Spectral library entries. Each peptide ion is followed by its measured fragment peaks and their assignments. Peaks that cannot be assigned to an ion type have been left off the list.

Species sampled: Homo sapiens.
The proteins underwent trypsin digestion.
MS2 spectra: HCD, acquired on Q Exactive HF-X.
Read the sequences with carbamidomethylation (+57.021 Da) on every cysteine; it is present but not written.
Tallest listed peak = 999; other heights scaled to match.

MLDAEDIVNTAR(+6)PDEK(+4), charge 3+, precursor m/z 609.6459
217.137	999 = a2
245.133	159 = b2
262.172	123 = y2-H2O
280.181	154 = y2
316.115	165 = internal DAE
360.158	112 = b3
429.197	43 = internal LDAE
431.140	301 = internal DAED
492.264	115 = y4
520.297	42 = y9 2+
634.349	68 = y11 2+
654.376	48 = y5
698.867	36 = y12 2+
725.416	74 = y6
734.392	123 = y13 2+
782.891	39 = y14-H2O 2+
791.901	200 = y14 2+
826.469	131 = y7
848.443	79 = y15 2+
922.491	47 = y8-H2O
923.478	58 = y8-NH3
940.512	419 = y8
1021.569	44 = y9-H2O
1022.555	36 = y9-NH3
1039.577	379 = y9
1152.651	74 = y10
1267.687	117 = y11
Certainty: firm

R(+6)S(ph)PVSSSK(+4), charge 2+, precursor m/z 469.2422
220.161	81 = y2-H2O
232.151	105 = b2-H3PO4
238.171	172 = y2
247.148	61 = y5-H2O 2+
325.203	91 = y3
330.127	347 = b2
412.236	137 = y4
420.254	999 = p-H3PO4 2+
460.237	71 = p-H2O 2+
460.729	63 = p-NH3 2+
515.300	54 = b5-H3PO4
526.248	136 = b4
602.337	84 = b6-H3PO4
608.356	213 = y6
689.369	133 = b7-H3PO4
Certainty: firm

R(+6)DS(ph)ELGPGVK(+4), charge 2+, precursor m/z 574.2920
212.101	25 = internal GPG
250.207	44 = y2
254.150	18 = internal PGV
278.156	102 = b2
307.228	16 = y3
311.173	13 = internal GPGV
347.178	81 = b3-H3PO4
386.267	14 = y4-H2O
400.705	23 = b8-H3PO4 2+
404.280	90 = y4
445.155	15 = b3
461.303	86 = y5
476.221	76 = b4-H3PO4
525.303	999 = p-H3PO4 2+
565.288	32 = p-H2O 2+
565.781	24 = p-NH3 2+
589.305	33 = b5-H3PO4
646.324	124 = b6-H3PO4
659.289	28 = a5
687.280	48 = b5
703.428	33 = y7
744.300	96 = b6
800.401	187 = b8-H3PO4
887.477	19 = y9-H3PO4
898.372	121 = b8
969.452	40 = a9
997.443	52 = b9
Certainty: firm